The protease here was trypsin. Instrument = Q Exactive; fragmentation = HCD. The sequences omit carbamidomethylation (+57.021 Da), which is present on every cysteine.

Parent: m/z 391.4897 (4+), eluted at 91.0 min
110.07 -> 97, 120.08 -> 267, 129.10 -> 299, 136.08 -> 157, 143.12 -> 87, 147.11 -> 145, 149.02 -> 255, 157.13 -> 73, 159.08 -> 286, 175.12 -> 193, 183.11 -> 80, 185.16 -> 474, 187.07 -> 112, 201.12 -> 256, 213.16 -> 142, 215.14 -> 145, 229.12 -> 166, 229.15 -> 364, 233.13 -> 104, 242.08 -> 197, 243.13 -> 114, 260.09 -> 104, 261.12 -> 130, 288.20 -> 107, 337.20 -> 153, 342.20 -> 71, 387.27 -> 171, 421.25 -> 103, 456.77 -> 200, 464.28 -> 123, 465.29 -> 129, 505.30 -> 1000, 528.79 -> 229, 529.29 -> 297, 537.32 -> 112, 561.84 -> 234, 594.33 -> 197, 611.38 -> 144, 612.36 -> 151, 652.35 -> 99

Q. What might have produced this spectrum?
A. VIEVLPATKPSRPR
Reliability: 99%

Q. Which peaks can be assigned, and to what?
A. 175.12 [y1], 185.16 [a2], 213.16 [b2], 337.20 [y9^3+], 342.20 [b3], 421.25 [y7^2+], 456.77 [y8^2+], 505.30 [y9^2+], 561.84 [y10^2+], 611.38 [y11^2+], 612.36 [y5]

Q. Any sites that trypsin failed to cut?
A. The peptide contains none.

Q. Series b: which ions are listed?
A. b2 and b3.

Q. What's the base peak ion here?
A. m/z 505.30: y9^2+, the last 9 residues (PATKPSRPR), charge 2+.

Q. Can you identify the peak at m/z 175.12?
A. The annotation at m/z 175.12 is y1, which stands for the last residue (R), charge 1+.